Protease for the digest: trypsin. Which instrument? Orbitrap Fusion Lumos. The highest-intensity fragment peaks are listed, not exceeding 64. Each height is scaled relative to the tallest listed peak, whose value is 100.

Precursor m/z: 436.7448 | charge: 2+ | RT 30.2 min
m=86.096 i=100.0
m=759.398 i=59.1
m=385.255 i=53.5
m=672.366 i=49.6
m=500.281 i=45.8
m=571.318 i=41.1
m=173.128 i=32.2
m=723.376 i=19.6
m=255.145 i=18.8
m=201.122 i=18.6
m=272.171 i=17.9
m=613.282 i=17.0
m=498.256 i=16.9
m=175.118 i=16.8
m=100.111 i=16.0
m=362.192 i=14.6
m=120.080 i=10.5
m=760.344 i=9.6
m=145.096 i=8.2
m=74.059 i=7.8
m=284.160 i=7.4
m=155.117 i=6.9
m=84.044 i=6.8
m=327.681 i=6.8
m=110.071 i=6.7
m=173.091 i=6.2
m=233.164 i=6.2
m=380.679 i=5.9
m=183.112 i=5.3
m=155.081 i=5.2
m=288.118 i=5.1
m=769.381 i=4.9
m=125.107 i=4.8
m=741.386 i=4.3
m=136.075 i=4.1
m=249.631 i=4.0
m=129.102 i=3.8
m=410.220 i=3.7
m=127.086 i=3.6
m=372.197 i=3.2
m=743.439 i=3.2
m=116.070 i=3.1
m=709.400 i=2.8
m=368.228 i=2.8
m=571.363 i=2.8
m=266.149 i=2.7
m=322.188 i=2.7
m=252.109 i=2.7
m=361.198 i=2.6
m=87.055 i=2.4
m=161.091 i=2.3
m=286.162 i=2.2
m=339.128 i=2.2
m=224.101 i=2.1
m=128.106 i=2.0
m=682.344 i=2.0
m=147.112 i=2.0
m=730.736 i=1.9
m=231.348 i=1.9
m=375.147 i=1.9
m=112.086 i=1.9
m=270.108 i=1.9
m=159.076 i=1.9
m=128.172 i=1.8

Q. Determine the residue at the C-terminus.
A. R (arginine).

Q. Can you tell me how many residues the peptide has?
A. Length: 8 residues.

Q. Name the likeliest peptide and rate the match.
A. LSTADLPR, probability 99%

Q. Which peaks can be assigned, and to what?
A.
- 74.059: imm(T)
- 86.096: imm(L/I)
- 112.086: imm(R-NH3)
- 145.096: internal-TA-CO
- 155.081: internal-TA-H2O
- 173.091: internal-TA
- 173.128: a2
- 175.118: y1
- 183.112: b2-H2O
- 201.122: b2
- 255.145: y2-NH3
- 270.108: internal-TAD-H2O
- 272.171: y2
- 284.160: b3-H2O
- 286.162: y5++
- 288.118: internal-TAD
- 327.681: y6-H2O++
- 368.228: y3-NH3
- 375.147: internal-STAD
- 385.255: y3
- 500.281: y4
- 571.318: y5
- 672.366: y6
- 741.386: y7-H2O
- 759.398: y7

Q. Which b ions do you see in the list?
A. b2.